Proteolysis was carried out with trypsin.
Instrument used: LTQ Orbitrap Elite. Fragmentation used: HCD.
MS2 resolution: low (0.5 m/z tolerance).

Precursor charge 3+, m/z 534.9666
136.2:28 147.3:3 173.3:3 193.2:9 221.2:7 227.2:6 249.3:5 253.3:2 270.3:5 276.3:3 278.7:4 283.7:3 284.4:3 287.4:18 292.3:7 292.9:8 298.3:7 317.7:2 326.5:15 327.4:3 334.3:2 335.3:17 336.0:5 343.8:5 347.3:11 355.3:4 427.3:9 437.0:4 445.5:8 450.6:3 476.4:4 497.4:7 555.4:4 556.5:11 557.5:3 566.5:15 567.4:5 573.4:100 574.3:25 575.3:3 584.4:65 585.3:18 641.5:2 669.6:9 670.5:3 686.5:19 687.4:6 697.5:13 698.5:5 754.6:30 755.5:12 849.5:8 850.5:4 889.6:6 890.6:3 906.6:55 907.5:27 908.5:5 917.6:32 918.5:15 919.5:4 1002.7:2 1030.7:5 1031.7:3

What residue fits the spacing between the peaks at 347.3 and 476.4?
Spacing 129.1 -> glutamate (E), residue mass 129.0.

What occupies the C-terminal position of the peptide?
Lysine (K)

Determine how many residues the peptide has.
14 residues long.

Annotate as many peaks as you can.
m/z 147.3: y1 +K
m/z 276.3: y2 +E
m/z 347.3: y3 +A
m/z 476.4: y4 +E
m/z 573.4: y5 +P
m/z 287.4: y5(2+)
m/z 686.5: y6 +L
m/z 343.8: y6(2+)
m/z 849.5: y7 +Y
m/z 906.6: y8 +G
m/z 270.3: b2 +IR
m/z 497.4: b4 +LN
m/z 249.3: b4(2+)
m/z 584.4: b5 +S
m/z 292.9: b5(2+)
m/z 697.5: b6 +I
m/z 754.6: b7 +G
m/z 917.6: b8 +Y
m/z 1030.7: b9 +L
m/z 253.3: b2-NH3
m/z 566.5: b5-H2O
m/z 355.3: a3
m/z 669.6: a6
m/z 136.2: immonium Y
m/z 574.3: y5 13C
m/z 585.3: b5 13C
m/z 687.4: y6 13C
m/z 698.5: b6 13C
m/z 755.5: b7 13C
m/z 850.5: y7 13C
m/z 907.5: y8 13C
m/z 918.5: b8 13C
m/z 1031.7: b9 13C

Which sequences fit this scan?
  IRLNSIGYLPEAEK | confident, 99%

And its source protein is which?
cellulase (Ccel_0755, B8I7X6, Ruminiclostridium cellulolyticum), residues 56 to 69.

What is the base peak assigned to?
m/z 573.4 is identified as y5, representing the last 5 residues (PEAEK), charge 1+.